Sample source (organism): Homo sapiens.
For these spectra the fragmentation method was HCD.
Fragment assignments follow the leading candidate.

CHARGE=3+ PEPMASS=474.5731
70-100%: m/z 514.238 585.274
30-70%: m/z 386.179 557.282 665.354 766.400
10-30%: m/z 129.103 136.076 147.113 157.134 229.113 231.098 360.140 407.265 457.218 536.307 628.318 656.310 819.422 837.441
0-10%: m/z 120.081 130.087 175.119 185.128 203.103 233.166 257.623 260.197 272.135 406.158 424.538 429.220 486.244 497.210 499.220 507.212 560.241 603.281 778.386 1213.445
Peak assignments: y1 (147.113), y2 (260.197), y3 (407.265), y4 (536.307), y5 (665.354), y6 (766.400), y7 (837.441), b2 (272.135), b3 (386.179), b4 (457.218), b4^2 (229.113), b5 (514.238), b5^2 (257.623), b6 (585.274), b7 (656.310), y1-H2O (129.103), y1-NH3 (130.087), y7-H2O (819.422), b5-NH3 (497.210), b10-H2O^2 (499.220), a4 (429.220), a5 (486.244), a6 (557.282), a7 (628.318), internal-TE-CO (203.103), internal-TE (231.098), internal-TEE (360.140), internal-TEEF (507.212), Imm-F (120.081)
Candidates, best first:
  RDNAGAATEEFIK (very strong)
Elemental formula: C60H96N18O22 | Calculated monoisotopic mass: 1420.6947 Da | Precursor error: +2.0 ppm | Explained intensity: 89% | Bond coverage: 11 of 12 | Protein: Fructose-bisphosphate aldolase C (ALDOC, P09972) | Neutral mass: 1420.697 Da